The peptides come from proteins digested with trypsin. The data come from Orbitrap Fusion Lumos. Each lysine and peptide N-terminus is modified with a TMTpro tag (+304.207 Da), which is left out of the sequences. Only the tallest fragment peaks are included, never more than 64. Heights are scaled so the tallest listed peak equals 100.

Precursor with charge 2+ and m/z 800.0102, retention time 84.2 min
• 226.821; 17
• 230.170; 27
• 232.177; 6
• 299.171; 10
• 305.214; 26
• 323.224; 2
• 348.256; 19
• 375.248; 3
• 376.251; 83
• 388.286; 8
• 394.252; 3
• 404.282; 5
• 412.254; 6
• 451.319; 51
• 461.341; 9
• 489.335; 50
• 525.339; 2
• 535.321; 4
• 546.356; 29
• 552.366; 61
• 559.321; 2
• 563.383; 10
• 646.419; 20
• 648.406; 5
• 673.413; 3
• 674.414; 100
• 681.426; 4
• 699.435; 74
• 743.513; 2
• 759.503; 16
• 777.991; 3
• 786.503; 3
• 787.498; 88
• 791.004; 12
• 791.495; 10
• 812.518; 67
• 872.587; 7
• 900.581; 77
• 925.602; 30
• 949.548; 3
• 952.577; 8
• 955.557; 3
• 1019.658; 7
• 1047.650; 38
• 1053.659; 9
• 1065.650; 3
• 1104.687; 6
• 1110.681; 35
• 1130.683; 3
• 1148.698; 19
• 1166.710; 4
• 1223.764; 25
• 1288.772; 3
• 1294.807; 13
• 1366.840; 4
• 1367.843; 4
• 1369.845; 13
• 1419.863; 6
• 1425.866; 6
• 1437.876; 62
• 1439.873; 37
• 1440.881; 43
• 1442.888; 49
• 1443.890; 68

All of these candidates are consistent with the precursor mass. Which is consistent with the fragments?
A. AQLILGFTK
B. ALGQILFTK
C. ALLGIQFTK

B

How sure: high, 99%
Annotated peaks: 299.171 [internal-LGQ], 305.214 [whole tag], 348.256 [a(1)], 376.251 [b(1)], 412.254 [internal-LGQI], 451.319 [y(1)], 461.341 [a(2)], 489.335 [b(2)], 546.356 [b(3)], 552.366 [y(2)], 646.419 [a(4)], 674.414 [b(4)], 681.426 [y(3)-H2O], 699.435 [y(3)], 759.503 [a(5)], 787.498 [b(5)], 791.004 [precursor-H2O^2+], 791.495 [precursor-NH3^2+], 812.518 [y(4)], 872.587 [a(6)], 900.581 [b(6)], 925.602 [y(5)], 1019.658 [a(7)], 1047.650 [b(7)], 1053.659 [y(6)], 1110.681 [y(7)], 1130.683 [b(8)-H2O], 1148.698 [b(8)], 1223.764 [y(8)]